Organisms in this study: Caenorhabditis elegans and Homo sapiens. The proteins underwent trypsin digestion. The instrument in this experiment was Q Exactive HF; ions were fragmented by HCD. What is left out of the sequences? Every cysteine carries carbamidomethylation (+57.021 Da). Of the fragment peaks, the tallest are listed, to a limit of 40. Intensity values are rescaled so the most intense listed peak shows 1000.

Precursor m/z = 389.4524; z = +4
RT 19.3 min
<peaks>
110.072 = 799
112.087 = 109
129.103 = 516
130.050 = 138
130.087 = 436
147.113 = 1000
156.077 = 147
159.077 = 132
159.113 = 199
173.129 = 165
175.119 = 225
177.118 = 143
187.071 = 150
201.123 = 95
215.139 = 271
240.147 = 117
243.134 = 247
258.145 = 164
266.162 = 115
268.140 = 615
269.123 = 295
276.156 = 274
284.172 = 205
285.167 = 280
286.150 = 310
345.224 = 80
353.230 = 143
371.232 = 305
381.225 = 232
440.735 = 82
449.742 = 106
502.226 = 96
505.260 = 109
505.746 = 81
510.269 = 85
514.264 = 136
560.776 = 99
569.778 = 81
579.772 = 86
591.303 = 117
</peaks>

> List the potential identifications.
#1 ERIEESREELHK: almost certain, 99%

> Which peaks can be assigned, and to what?
147.113 is y(1), 110.072 is imm. H, 268.140 is b(2)-H2O, 129.103 is y(1)-H2O, 130.087 is y(1)-NH3, 286.150 is b(2), 269.123 is b(2)-NH3, 215.139 is internal IE-CO, 243.134 is internal IE, 381.225 is b(3)-H2O, 284.172 is y(2), 514.264 is y(8)^2, 266.162 is y(2)-H2O, 505.260 is y(8)-H2O^2, 112.087 is imm. R-NH3, 449.742 is y(7)^2, 502.226 is internal EESR, 579.772 is b(9)^2, 510.269 is b(4)-H2O, 440.735 is y(7)-H2O^2, 505.746 is y(8)-NH3^2, 569.778 is y(9)-H2O^2